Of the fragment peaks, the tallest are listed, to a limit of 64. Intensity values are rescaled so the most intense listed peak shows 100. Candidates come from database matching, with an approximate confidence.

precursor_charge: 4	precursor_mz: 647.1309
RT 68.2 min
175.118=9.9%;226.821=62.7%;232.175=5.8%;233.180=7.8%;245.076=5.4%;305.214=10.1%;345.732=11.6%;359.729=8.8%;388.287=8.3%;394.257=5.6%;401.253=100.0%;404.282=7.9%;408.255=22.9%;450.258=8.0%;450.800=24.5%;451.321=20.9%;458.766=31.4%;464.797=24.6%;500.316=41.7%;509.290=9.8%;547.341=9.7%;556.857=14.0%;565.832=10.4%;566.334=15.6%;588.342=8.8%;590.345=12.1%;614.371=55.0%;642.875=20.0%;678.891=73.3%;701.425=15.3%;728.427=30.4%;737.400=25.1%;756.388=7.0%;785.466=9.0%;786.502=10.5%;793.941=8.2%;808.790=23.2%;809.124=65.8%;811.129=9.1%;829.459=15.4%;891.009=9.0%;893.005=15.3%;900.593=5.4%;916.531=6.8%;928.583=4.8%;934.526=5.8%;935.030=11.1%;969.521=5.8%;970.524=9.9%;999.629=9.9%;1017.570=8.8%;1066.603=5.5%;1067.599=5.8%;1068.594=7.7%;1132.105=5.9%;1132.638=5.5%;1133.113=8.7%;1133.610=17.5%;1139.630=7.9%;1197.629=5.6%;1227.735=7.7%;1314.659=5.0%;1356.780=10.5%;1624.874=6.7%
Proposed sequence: (tmtpro)-RGSLPIALDEVITDGHK(tmtpro)R
Estimated probability: 0.99
Error: -0.0 ppm
Cleavages seen: 12 of 17
Precursor neutral mass: 2584.494 Da
Identified fragments:
175.118	y1
245.076	internal DE
305.214	tag ion
359.729	b4²⁺
401.253	y4²⁺
408.255	b5²⁺
450.258	y5-NH3²⁺
458.766	y5²⁺
464.797	b6²⁺
500.316	b7²⁺
509.290	y6²⁺
556.857	b8²⁺
565.832	y7²⁺
588.342	b3-NH3
614.371	b9²⁺
642.875	precursor-NH3⁴⁺
678.891	b10²⁺
701.425	b4-NH3
728.427	b11²⁺
737.400	y10²⁺
793.941	y11²⁺
829.459	y12²⁺
893.005	b14²⁺
900.593	a6
916.531	y5
928.583	b6
934.526	y14²⁺
935.030	y14²⁺+i
999.629	b7
1017.570	y6
1227.735	b9
1356.780	b10

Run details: Protein digestion was performed with trypsin. Note that the instrument was Orbitrap Fusion Lumos.